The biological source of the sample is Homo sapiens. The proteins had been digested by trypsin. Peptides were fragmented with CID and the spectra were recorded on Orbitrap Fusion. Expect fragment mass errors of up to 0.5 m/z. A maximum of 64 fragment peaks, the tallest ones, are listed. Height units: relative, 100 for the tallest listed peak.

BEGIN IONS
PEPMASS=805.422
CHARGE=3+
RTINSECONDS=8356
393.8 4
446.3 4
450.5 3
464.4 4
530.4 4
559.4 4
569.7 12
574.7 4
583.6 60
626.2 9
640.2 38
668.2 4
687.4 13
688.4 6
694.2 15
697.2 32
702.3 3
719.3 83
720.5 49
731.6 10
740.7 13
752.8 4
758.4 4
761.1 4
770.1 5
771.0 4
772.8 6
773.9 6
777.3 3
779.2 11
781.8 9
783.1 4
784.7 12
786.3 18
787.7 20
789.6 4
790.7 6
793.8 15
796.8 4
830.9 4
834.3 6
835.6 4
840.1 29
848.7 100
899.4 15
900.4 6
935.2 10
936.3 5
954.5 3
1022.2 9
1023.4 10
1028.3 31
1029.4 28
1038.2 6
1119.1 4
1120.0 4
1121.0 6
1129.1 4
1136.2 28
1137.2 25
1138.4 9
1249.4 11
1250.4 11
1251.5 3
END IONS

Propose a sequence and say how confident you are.
1) [TMT6plex]-SEIQVLEHLNSTDPNSVFR (0.99)

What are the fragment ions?
719.3 y6 | 834.3 y7 +D | 935.2 y8 +T | 1022.2 y9 +S | 1136.2 y10 +N | 1249.4 y11 +L | 687.4 b4 | 786.3 b5 +V | 899.4 b6 +L | 1028.3 b7 +E | 583.6 b8 2+ +H | 640.2 b9 2+ +L | 697.2 b10 2+ +N | 740.7 b11 2+ +S | 848.7 b13 2+ +TD | 781.8 b12-H2O 2+ | 694.2 y12 2+ or y18-H2O 3+ | 731.6 b11-H2O 2+ or b11-NH3 2+ | 688.4 b4 M+1 | 720.5 y6 M+1 | 900.4 b6 M+1 | 936.3 y8 M+1 | 1137.2 y10 M+1

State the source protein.
Dual specificity protein kinase CLK4 (CLK4, Q9HAZ1), residues 203 to 221.

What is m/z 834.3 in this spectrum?
m/z: 834.3 | Ion: y7 | Description: the last 7 residues (DPNSVFR), charge 1+

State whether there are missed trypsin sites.
Count: 0.

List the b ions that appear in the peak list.
b4, b5, b6, b7, b8, b9, b10, b11 and b13.